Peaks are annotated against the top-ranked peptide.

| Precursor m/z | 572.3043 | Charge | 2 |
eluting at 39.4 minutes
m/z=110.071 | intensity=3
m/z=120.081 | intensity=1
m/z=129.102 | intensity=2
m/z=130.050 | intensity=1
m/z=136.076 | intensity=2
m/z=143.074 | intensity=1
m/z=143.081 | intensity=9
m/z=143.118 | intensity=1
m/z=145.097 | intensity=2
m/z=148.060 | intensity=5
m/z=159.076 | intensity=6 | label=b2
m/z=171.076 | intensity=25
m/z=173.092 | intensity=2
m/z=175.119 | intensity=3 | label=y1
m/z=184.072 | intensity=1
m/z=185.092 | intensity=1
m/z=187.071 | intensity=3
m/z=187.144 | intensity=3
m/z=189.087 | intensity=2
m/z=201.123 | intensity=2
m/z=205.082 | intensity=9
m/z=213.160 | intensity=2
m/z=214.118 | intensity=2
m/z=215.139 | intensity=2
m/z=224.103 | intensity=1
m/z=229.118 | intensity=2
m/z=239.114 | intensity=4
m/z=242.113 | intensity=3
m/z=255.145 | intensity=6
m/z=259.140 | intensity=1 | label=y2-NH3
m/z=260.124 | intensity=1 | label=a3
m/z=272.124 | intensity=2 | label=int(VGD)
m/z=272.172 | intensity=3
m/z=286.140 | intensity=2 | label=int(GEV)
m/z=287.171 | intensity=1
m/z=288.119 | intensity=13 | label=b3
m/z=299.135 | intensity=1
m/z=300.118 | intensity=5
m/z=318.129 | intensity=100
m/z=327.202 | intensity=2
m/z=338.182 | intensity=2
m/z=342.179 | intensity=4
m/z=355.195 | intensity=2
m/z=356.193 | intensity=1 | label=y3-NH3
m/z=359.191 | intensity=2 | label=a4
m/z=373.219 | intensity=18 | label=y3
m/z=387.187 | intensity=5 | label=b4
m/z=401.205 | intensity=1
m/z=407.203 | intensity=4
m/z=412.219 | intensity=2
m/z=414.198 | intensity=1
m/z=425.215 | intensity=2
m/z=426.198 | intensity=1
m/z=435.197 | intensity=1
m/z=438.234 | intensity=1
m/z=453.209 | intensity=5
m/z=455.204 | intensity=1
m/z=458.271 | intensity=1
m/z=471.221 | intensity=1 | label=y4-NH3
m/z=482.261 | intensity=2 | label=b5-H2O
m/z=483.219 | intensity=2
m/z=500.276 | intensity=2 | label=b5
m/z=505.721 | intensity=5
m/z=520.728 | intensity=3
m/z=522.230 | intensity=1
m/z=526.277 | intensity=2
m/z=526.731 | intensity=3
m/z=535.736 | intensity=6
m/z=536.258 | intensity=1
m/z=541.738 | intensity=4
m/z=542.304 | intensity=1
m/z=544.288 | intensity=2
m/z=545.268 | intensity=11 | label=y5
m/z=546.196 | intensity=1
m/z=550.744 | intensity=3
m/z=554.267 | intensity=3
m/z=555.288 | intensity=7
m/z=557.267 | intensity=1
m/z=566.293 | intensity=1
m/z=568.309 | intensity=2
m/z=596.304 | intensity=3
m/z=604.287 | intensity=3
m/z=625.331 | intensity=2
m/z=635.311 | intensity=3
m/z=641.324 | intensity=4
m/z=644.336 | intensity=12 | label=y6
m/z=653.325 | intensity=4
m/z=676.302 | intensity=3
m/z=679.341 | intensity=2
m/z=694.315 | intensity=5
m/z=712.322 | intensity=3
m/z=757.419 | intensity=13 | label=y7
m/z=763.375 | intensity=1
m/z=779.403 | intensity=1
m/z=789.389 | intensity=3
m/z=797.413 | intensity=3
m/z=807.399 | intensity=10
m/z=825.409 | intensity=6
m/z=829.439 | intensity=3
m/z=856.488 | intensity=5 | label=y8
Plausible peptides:
* TGEVLVGDPTR - confident
Mods: none
Chemical formula: C48H82N14O18
Monoisotopic mass: 1142.5932 Da
Matched intensity: 22%
Bond coverage: 7 of 10
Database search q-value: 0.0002
From protein: Mitochondrial import inner membrane translocase subunit TIM44 (A0A0F7SI19)
Residues: 411-421
Protein's organism: Phaffia rhodozyma
Precursor neutral mass: 1142.594 Da

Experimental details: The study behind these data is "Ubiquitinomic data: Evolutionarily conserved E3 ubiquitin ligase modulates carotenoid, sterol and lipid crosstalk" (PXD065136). Sample source (organism): Phaffia rhodozyma. The study asks how the E3 ubiquitin ligase PTR1 regulates carotenoid, sterol and lipid metabolism in the astaxanthin-producing yeast Xanthophyllomyces dendrorhous. Ubiquitinated peptides from wild-type strain CBS 6938 cells were compared with those from a PTR1-disrupted mutant. Experimental condition: strain: CBS 6938; genotype: wild type; material: cells; time: 12 h culture; extract: K-ε-GG ubiquitin remnant peptide enrichment. The peptides come from proteins digested with trypsin. Acquisition details: instrument Q Exactive HF-X, fragmentation HCD.